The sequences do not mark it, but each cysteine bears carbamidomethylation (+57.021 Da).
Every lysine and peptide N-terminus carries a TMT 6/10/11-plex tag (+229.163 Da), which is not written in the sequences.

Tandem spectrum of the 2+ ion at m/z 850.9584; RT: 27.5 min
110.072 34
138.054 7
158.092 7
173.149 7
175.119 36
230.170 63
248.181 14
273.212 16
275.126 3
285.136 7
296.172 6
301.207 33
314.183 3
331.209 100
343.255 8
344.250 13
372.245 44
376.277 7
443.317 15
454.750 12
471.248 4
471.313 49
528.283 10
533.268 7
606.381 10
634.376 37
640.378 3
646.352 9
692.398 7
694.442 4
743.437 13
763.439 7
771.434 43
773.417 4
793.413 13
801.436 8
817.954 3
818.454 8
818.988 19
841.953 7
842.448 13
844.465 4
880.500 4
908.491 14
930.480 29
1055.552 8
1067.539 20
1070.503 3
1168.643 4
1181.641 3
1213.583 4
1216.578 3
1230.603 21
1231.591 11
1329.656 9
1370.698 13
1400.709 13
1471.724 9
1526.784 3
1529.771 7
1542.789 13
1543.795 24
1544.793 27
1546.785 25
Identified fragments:
- 110.072: Imm-H
- 158.092: y1-NH3
- 175.119: y1
- 230.170: whole tag
- 273.212: a1
- 275.126: int HH
- 285.136: int HF
- 301.207: b1
- 314.183: y3-NH3
- 331.209: y3
- 344.250: a2
- 372.245: b2
- 443.317: a3
- 454.750: b6++
- 471.313: b3
- 528.283: b7++
- 533.268: y5
- 606.381: a4
- 634.376: b4
- 646.352: y6
- 743.437: a5
- 771.434: b5
- 793.413: y7
- 841.953: p-H2O++
- 842.448: p-NH3++
- 880.500: a6
- 908.491: b6
- 930.480: y8
- 1055.552: b7
- 1067.539: y9
- 1168.643: b8
- 1213.583: y10-NH3
- 1230.603: y10
- 1329.656: y11
- 1370.698: b10
- 1400.709: y12
- 1526.784: b12
Assignment: AAVYHHFISDGVR [secure, 99%]
Modifications: only the fixed ones | Molecular formula: C75[13C]4H118N21[15N]O20 | Calculated monoisotopic mass: 1699.8997 Da | Precursor mass error: +1.5 ppm | Taxon: Homo sapiens

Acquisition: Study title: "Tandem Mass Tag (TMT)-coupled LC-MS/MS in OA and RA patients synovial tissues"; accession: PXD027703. The origin of the sample is Homo sapiens. Experimental condition: run type: fraction series; material: synovial tissue; mixed groups: rheumatoid arthritis pools and osteoarthritis pools; extract: high pH reversed-phase peptide fraction. The protease here was trypsin. Instrument: Q Exactive; fragmentation: HCD.